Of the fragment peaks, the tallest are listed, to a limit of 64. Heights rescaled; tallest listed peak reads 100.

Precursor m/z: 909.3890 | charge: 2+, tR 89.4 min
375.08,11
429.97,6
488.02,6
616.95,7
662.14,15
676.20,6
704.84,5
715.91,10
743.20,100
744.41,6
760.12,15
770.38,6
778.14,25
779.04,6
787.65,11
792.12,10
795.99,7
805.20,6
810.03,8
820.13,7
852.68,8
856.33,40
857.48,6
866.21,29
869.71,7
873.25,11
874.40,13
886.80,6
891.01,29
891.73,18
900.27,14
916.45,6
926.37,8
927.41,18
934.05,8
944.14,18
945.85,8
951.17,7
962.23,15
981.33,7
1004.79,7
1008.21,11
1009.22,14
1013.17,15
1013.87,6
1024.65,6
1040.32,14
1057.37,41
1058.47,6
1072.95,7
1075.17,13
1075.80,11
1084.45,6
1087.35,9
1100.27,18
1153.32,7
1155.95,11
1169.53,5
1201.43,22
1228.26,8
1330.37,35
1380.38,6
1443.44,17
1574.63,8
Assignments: 662.14 (y5); 866.21 (y7 +GF); 1013.17 (y8 +F); 1100.27 (y9 +S); 1201.43 (y10 +T); 1330.37 (y11 +E); 1574.63 (y13 +MI); 787.65 (y13++); 852.68 (y14++ +E); 488.02 (b4); 616.95 (b5 +E); 805.20 (b7 +TS); 1009.22 (b9 +FG); 792.12 (y6-NH3); 981.33 (a9); 375.08 (y2 or b3); 1443.44 (y12 or b13); 900.27 (prec-H2O++)
Candidate: NEMIETSFGFDTAC(nem)K
Reliability: 99%
PTMs: N-ethylmaleimide on C14
Formula: C78H116N18O28S2
Precursor error: -0.7 ppm
Explained intensity: 30%
Backbone bonds with an ion: 9 of 14
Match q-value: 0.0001
Observed mass: 1816.763 Da
Residues the ladder does not order: M3-I4, D11-K15

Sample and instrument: The proteins underwent trypsin digestion. The instrument was Orbitrap Fusion Lumos, and the fragmentation method was CID. Fragment m/z values are accurate only to about 0.5.